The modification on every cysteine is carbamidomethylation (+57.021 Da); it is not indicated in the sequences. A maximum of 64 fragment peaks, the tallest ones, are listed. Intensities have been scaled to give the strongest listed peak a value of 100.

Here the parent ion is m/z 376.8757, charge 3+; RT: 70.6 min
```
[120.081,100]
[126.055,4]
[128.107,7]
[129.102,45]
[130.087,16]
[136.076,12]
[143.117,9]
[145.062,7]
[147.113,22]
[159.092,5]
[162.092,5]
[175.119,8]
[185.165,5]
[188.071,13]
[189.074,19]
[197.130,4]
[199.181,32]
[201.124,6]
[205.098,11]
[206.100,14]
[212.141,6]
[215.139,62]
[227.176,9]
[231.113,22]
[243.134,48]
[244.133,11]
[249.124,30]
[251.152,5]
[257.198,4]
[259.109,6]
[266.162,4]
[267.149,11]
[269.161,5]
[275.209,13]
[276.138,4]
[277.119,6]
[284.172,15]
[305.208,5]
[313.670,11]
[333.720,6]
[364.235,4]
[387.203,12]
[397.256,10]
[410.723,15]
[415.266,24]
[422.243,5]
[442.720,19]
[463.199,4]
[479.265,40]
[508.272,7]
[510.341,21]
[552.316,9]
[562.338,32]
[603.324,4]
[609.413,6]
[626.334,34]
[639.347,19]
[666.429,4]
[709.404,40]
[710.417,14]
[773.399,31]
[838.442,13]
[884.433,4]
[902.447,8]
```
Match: ILEFFGM(ox)KK
Estimated probability: 99%
PTMs: oxidation on M7; Chemical formula: C54H85N11O13S; Monoisotopic mass: 1127.6049 Da; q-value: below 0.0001; Residues whose order the peaks leave open: none
Peak labels: [(147.113, "y1"), (275.209, "y2"), (422.243, "y3"), (479.265, "y4"), (626.334, "y5"), (313.670, "y5^2+"), (773.399, "y6"), (387.203, "y6^2+"), (902.447, "y7"), (508.272, "y8^2+"), (227.176, "b2"), (129.102, "y1-18"), (130.087, "y1-17"), (257.198, "y2-18"), (415.266, "y4-64"), (562.338, "y5-64"), (709.404, "y6-64"), (838.442, "y7-64"), (884.433, "y7-18"), (442.720, "y7-18^2+"), (199.181, "a2"), (120.081, "imm(F)")]

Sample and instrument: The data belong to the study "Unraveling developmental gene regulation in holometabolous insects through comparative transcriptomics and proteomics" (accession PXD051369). Material from Bombyx mori was analysed. Conditions of this sample: material: whole animal; time: pupa, day 3 post-pupation; stage: pupa. For digestion, trypsin was used. Which instrument and fragmentation? Orbitrap Exploris 480 and HCD.